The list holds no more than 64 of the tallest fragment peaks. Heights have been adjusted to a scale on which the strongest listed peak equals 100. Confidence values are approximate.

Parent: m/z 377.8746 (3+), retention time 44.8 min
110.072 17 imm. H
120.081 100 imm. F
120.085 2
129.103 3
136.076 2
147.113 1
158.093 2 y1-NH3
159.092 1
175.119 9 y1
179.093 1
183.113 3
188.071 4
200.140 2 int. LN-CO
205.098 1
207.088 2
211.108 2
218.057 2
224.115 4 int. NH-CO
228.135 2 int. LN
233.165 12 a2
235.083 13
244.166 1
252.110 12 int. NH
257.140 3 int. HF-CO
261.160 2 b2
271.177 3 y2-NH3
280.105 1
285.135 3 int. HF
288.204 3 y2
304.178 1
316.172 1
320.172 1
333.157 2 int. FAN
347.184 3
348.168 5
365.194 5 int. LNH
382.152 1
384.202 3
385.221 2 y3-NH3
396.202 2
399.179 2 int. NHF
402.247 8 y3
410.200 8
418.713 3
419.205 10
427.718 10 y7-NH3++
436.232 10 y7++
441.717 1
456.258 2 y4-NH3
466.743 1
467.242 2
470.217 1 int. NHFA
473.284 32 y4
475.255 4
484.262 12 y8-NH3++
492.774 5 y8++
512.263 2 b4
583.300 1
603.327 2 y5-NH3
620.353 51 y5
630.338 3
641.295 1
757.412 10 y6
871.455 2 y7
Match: FLNHFANIR
P(correct): 0.99
Not ruled out: none close
Modifications: none
Formula: C53H78N16O12
Calculated monoisotopic mass: 1130.5985 Da
Backbone bonds with an ion: 8 of 8
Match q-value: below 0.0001
Protein match: NADH dehydrogenase [ubiquinone] 1 alpha subcomplex subunit 9, mitochondrial (Ndufa9, G3GUK6)
Residues: 213-221

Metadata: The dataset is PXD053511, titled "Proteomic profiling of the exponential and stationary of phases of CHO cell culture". The origin of the sample is Cricetulus griseus. A non-antibody-producing CHO-K1GS cell line was grown in shake flasks to compare the proteome of exponential and stationary growth phases. Cells were harvested at 96 h (exponential, n = 4 flasks) and at 168 h (stationary, n = 4 flasks) after seeding. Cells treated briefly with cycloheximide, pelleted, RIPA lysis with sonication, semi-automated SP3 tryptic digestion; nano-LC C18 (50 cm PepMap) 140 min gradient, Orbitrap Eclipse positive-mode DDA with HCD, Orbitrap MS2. The sample: strain: CHO-K1GS (non-antibody producing); material: cell pellet; medium: CD FortiCHO with 4 mM L-glutamine; treatment: cycloheximide before harvest; dose: 100 µg/ml for 5 min; time: 96 h (exponential phase). The digestion used trypsin. Peptides were fragmented with HCD and the spectra were recorded on Orbitrap Eclipse.